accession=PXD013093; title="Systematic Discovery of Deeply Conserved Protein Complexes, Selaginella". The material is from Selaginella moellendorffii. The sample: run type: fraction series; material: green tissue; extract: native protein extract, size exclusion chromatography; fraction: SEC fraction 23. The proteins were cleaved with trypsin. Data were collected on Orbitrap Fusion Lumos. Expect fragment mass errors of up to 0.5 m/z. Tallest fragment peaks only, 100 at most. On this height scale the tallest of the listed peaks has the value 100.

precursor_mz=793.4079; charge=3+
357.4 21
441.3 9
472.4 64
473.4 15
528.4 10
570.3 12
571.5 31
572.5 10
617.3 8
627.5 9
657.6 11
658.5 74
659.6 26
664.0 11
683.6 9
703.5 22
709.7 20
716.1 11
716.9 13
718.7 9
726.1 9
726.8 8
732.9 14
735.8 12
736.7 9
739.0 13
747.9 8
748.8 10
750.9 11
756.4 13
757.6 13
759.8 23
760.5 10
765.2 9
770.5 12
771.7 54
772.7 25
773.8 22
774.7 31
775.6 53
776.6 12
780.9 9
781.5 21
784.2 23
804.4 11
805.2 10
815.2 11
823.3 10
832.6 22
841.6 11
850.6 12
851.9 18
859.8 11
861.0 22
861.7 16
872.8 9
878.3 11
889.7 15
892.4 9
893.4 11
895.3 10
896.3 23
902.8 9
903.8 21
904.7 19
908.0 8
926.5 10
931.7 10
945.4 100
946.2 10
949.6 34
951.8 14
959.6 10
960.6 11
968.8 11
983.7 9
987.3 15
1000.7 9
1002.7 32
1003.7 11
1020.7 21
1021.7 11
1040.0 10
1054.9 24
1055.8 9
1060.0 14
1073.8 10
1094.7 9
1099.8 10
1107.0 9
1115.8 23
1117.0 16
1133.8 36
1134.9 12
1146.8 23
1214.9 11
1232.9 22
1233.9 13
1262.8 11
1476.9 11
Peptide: EETVEYVVALVDEMLSVDPIK (prob. 99%)
PTMs: none | Elemental formula: C106H172N22O37S | Calculated monoisotopic mass: 2377.1974 Da | Mass error: +1.9 ppm | Explained intensity: 42% | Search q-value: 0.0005 | Measured neutral mass: 2377.202 Da | Order not shown by the fragments: E1-V4, Y6-V7, D12-E13, P19-K21
Explained peaks:
945.4 → b17-H2O^2+
658.5 → y6
472.4 → y4
771.7 → y7
1133.8 → b10
949.6 → b8
1002.7 → b9-H2O or b18-H2O^2+
571.5 → y5
659.6 → y6 isotope
772.7 → y7 isotope
896.3 → y16^2+
1146.8 → y10
1115.8 → b10-H2O
861.0 → b15^2+
1020.7 → b9
357.4 → y3
473.4 → y4 isotope
739.0 → b13^2+
850.6 → b7
1134.9 → b10 isotope
1021.7 → b9 isotope
1476.9 → b13
960.6 → y17^2+
572.5 → y5 isotope
765.2 → y14^2+
617.3 → b11^2+